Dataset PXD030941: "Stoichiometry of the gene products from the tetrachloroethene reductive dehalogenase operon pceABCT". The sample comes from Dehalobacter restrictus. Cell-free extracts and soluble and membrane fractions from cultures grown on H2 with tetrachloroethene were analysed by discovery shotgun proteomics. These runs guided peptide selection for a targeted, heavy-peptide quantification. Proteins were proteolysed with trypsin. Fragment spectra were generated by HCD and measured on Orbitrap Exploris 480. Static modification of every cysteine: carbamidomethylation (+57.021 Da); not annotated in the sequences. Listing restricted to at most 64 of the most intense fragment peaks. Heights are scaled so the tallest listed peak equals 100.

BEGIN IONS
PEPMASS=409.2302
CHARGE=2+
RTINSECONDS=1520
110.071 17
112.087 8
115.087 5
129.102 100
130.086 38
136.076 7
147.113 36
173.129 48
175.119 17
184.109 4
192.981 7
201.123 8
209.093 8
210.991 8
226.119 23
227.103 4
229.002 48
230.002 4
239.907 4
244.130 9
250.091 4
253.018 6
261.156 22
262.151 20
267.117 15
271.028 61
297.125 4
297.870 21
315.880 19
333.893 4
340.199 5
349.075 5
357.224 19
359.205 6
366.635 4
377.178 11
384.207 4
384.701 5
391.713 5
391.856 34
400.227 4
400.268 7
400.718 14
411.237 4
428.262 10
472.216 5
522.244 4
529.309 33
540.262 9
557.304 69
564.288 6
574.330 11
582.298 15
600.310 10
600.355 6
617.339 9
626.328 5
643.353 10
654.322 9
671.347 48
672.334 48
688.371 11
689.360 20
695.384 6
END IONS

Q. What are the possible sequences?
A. SLRAENK
Chance of being right: 99%

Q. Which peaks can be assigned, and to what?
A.
- 147.113: y1
- 261.156: y2
- 617.339: y5
- 201.123: b2
- 357.224: b3
- 428.262: b4
- 557.304: b5
- 671.347: b6
- 129.102: y1-H2O
- 130.086: y1-NH3
- 244.130: y2-NH3
- 600.310: y5-NH3
- 340.199: b3-NH3
- 411.237: b4-NH3
- 654.322: b6-NH3
- 173.129: a2
- 400.268: a4
- 529.309: a5
- 643.353: a6
- 400.227: precursor-H2O++
- 400.718: precursor-NH3++
- 112.087: immonium R-NH3

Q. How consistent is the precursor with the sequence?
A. Theoretical m/z = 409.2300, thus error = +0.6 ppm.